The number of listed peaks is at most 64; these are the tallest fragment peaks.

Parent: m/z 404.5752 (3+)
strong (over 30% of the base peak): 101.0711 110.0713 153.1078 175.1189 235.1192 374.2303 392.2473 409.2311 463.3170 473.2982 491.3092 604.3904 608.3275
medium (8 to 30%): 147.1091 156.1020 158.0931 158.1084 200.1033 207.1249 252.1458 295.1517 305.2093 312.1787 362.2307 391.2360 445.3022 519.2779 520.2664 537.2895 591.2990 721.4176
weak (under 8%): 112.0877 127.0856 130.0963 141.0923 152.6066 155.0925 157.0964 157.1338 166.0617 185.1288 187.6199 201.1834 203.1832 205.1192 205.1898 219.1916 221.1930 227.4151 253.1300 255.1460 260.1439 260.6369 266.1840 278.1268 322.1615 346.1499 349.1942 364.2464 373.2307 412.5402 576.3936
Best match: (+304.21)-SVLAQPHR 99%
Precursor mass error: -4.2 ppm | Bonds covered: 7 of 7 | Observed mass: 1210.704 Da | Residues the ladder does not order: none
Fragment annotation: 101.0711: imm(Q); 110.0713: imm(H); 112.0877: imm(R-NH3); 157.1338: internal LA-CO; 158.0931: y1-NH3; 175.1189: y1; 185.1288: internal LA; 200.1033: internal AQ; 205.1192: y3++; 207.1249: internal PH-CO; 235.1192: internal PH; 260.6369: y4-NH3++; 295.1517: y2-NH3; 312.1787: y2; 364.2464: a1; 392.2473: b1; 409.2311: y3; 463.3170: a2; 473.2982: b2-H2O; 491.3092: b2; 519.2779: y4-H2O; 520.2664: y4-NH3; 537.2895: y4; 591.2990: y5-NH3; 608.3275: y5; 721.4176: y6

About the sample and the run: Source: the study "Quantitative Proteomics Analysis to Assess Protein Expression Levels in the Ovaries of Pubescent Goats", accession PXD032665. The specimen is from Capra hircus. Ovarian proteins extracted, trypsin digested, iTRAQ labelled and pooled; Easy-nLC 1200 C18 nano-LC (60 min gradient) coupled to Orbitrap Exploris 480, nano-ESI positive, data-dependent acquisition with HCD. Protease for the digest: trypsin.